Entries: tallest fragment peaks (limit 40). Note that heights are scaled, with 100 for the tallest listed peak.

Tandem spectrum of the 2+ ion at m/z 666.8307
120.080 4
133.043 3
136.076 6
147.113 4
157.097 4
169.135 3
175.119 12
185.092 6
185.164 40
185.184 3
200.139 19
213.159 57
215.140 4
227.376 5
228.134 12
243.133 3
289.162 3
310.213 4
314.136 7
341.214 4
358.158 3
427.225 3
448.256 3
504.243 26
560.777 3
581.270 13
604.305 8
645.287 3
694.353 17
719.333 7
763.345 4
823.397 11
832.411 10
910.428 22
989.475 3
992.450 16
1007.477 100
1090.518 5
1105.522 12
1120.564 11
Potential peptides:
1. NLLC(cam)LDVSENR 0.99
Theoretical neutral mass: 1331.6503 Da
Error: -2.6 ppm
Cleavages seen: 7 of 10
Source protein: Leucine-rich repeat-containing protein 1 (LRRC1, Q9BTT6)
Position in protein: 221-231
Protein's organism: Homo sapiens
Stretches of unproven order: N1-L2, V7-E9
Peaks accounted for:
133.043 imm(C(cam))
175.119 y1
200.139 a2
228.134 b2
289.162 y2
341.214 b3
604.305 y5
719.333 y6
832.411 y7
992.450 y8
1105.522 y9

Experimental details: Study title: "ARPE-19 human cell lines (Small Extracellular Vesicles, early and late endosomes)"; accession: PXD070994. This one is from Homo sapiens. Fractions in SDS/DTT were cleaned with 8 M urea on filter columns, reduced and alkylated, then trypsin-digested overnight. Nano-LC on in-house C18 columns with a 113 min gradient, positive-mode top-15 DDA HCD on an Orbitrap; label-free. Sample details: strain: ARPE-19; material: late endosomes; genotype: wild type. The digesting enzyme was trypsin. Data acquired on Q Exactive HF.